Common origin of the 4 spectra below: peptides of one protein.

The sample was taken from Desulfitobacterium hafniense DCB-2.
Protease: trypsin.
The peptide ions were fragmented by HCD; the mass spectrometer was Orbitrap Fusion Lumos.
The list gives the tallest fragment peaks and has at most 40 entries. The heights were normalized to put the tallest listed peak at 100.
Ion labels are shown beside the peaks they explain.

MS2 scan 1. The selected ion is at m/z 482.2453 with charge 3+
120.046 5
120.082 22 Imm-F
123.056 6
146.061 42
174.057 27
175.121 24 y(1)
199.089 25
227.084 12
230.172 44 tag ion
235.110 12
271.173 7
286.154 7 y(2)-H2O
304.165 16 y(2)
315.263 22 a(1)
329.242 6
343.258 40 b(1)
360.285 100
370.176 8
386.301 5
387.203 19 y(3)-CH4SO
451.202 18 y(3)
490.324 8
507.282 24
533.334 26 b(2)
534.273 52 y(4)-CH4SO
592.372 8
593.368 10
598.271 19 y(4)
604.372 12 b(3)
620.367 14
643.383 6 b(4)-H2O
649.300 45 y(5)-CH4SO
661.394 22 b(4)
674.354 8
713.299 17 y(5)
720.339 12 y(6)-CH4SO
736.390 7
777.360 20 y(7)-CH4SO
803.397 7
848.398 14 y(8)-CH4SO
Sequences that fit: {"(tmt)-IW(kyn)AGADFM(ox)ER": "good"}

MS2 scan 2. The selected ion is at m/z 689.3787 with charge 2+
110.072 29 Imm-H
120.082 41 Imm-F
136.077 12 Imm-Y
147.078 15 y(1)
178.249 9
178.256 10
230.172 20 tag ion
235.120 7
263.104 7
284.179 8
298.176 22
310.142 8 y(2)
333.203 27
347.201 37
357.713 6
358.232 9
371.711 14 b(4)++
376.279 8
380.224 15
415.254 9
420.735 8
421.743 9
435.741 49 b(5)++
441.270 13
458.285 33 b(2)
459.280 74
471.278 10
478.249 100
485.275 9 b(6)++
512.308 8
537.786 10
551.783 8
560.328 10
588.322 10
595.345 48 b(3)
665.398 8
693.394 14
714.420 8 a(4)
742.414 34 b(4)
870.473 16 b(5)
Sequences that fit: {"(tmt)-LDHFQVVYQ": "firm"}

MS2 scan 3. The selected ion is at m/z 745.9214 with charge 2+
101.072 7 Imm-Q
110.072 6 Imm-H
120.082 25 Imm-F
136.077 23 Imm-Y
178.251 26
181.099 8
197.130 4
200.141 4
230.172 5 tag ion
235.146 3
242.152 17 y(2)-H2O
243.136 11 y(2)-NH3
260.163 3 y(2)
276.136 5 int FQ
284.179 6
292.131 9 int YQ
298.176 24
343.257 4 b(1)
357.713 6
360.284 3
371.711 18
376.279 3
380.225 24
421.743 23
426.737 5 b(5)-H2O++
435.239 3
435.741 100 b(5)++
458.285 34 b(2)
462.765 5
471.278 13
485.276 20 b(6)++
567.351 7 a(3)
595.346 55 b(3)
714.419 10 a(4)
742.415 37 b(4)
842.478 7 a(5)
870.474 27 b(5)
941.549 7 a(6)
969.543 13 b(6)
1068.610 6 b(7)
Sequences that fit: {"(tmt)-LDHFQVVYQL": "firm"}

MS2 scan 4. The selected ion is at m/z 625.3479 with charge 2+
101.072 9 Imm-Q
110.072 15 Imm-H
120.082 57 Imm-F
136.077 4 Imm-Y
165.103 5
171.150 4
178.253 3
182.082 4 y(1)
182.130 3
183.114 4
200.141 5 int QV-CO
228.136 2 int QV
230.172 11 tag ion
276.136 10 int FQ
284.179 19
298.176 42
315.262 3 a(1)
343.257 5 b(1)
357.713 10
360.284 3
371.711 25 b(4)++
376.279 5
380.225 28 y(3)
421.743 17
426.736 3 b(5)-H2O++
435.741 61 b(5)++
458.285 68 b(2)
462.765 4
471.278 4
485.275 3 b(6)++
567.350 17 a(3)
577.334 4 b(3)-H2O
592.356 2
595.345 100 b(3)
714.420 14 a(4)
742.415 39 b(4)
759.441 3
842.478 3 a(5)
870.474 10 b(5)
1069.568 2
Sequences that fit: {"(tmt)-LDHFQVVY": "firm"}

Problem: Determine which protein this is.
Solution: NADH-quinone oxidoreductase subunit C (nuoC, B8FRK5).

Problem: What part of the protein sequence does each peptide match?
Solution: LDHFQVVY (65-72), LDHFQVVYQ (65-73), LDHFQVVYQL (65-74), IWAGADFMER (102-111).

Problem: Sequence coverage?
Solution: Sequence coverage is 12% (20 of 163 residues).